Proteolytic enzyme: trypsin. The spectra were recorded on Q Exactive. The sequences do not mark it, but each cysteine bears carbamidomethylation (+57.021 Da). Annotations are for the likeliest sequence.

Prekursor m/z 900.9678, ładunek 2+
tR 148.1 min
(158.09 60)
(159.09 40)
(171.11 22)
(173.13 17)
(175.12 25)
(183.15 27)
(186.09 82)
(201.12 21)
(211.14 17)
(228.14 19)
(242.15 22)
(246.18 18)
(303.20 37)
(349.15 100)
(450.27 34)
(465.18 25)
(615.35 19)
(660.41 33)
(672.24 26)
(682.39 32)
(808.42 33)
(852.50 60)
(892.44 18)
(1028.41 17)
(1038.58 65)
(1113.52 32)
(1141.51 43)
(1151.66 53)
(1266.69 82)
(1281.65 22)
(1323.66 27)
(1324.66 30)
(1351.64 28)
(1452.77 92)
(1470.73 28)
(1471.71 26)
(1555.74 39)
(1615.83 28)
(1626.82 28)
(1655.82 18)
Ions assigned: none made
Peptide candidates: no peptide assigned